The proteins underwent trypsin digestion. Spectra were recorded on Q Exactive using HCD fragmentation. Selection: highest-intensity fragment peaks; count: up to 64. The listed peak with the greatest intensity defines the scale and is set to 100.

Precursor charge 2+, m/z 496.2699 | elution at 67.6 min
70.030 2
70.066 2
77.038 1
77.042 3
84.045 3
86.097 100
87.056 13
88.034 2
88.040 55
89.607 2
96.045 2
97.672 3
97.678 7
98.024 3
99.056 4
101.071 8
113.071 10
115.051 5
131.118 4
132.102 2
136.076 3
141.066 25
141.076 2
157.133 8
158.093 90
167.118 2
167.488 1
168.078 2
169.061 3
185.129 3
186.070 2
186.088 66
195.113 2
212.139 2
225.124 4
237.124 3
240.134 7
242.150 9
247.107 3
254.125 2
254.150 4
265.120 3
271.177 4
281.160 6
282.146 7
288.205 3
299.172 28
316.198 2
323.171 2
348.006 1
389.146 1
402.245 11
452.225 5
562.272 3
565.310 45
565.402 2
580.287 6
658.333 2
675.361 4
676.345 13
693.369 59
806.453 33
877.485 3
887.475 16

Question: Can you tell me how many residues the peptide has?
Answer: It has 8 residues.

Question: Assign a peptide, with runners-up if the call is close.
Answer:
1) NALQYNRI, confident

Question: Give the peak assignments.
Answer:
* 84.05 = imm. Q-17
* 86.10 = imm. L/I
* 87.06 = a1
* 101.07 = imm. Q
* 132.10 = y1
* 136.08 = imm. Y
* 157.13 = internal-AL-28
* 158.09 = a2
* 168.08 = b2-18
* 169.06 = b2-17
* 185.13 = internal-AL
* 186.09 = b2
* 242.15 = internal-LQ
* 271.18 = a3
* 281.16 = b3-18
* 282.15 = b3-17
* 288.21 = y2
* 299.17 = b3
* 402.25 = y3
* 562.27 = internal-QYNR
* 565.31 = y4
* 676.35 = y5-17
* 693.37 = y5
* 806.45 = y6
* 877.49 = y7

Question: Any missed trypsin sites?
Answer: 1 left uncut: after R7.

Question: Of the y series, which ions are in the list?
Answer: y1, y2, y3, y4, y5, y6 and y7.

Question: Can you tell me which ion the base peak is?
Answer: m/z 86.097 is due to imm. L/I, that is, the immonium ion of leucine or isoleucine.

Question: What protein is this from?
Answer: Uncharacterized protein (LtaPh_0704600, A0A640K9I7, Leishmania tarentolae), residues 159 to 166.